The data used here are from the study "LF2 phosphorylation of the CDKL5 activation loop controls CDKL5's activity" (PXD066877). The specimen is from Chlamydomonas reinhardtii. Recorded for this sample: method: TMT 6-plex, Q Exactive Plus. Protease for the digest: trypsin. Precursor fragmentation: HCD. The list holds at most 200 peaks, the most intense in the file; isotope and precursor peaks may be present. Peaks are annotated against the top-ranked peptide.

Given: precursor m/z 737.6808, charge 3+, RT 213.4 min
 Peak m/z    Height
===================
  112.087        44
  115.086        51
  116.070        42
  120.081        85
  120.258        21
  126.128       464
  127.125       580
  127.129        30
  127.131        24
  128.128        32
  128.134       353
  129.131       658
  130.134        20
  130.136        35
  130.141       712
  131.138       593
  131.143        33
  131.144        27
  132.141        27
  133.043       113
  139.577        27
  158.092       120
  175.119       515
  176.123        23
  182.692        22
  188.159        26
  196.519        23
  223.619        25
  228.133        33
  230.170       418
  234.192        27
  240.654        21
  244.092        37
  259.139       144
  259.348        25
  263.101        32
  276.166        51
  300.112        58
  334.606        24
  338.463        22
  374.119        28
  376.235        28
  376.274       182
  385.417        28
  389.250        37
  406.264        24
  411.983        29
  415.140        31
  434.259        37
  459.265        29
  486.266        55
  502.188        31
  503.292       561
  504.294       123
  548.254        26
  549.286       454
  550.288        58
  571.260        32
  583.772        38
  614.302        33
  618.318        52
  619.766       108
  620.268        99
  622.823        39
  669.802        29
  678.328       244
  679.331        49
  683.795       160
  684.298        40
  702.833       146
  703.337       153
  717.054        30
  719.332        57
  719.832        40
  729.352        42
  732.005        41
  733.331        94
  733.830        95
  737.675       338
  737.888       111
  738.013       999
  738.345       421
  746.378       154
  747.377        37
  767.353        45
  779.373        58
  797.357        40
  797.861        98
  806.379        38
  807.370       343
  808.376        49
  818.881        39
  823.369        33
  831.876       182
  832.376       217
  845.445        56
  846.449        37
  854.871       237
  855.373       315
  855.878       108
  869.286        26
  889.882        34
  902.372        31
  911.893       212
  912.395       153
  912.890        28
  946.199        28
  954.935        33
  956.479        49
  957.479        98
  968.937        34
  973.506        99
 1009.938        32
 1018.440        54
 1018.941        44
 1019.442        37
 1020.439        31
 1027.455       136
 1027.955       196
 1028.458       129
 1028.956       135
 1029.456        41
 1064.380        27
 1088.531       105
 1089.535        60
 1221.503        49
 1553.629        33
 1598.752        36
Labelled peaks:
y1 +R: 175.119
y2 +T: 276.166
y3 +L: 389.250
y4 +N: 503.292
y5 +D: 618.318
y6 +Q: 746.378
y7 +V: 845.445
y8 +Q: 973.506
y9 +D: 1088.531
y10++ +R: 622.823
y11++ +C[+57.0215]: 702.833
y12++ +E: 767.353
y13++ +E: 831.876
b2 +[+229.1629]-GF: 434.259
b3 +D: 549.286
b4 +E: 678.328
b5 +E: 807.370
b8++ +C[+57.0215]RD: 619.766
b9++ +Q: 683.795
b10++ +V: 733.331
b11++ +Q: 797.357
b12++ +D: 854.871
b13++ +N: 911.893
y1-NH3: 158.092
y2-NH3: 259.139
y4-NH3: 486.266
y6-NH3: 729.352
y8-NH3: 956.479
y10-NH3++: 614.302
y13-NH3++: 823.369
b8-NH3: 1221.503
a2: 406.264
a5: 779.373
parent-NH3+++: 732.005
parent+++: 737.675
int(QV): 228.133
int(DQ): 244.092
int(FD): 263.101
int(DEE): 374.119
immonium R-NH3: 112.087
immonium F: 120.081
immonium C(cam): 133.043
tag ion: 230.170
tag reporter: 126.128
tag reporter: 127.125
tag reporter: 127.129
tag reporter: 127.131
tag reporter: 128.128
tag reporter: 128.134
tag reporter: 129.131
tag reporter: 130.134
tag reporter: 130.136
tag reporter: 130.141
tag reporter: 131.138
tag reporter: 131.143
tag reporter: 131.144
tag reporter isotope: 132.141
y1 isotope: 176.123
y4 isotope: 504.294
b3 isotope: 550.288
b8++ isotope: 620.268
b4 isotope: 679.331
b9++ isotope: 684.298
y11++ isotope: 703.337
b10++ isotope: 733.830
y6 isotope: 747.377
b5 isotope: 808.376
y13++ isotope: 832.376
y7 isotope: 846.449
b12++ isotope: 855.373
b12++ 2nd isotope: 855.878
b13++ isotope: 912.395
b13++ 2nd isotope: 912.890
y9 isotope: 1089.535
Putative peptide: [+229.1629]-GFDEEC[+57.0215]RDQVQDNLTR (near certain)
Modifications: a TMT 6/10/11-plex tag on the N-terminus and carbamidomethylation on C6 | Monoisotopic mass: 2210.0225 Da | Precursor mass error: -0.9 ppm | Cleavages seen: 14 of 15 | From protein: glutathione-disulfide reductase (CHLRE_06g262100v5, A0A2K3DMT3) | Residues: 232-247 | Organism: Chlamydomonas reinhardtii | Residues whose order the peaks leave open: G1-F2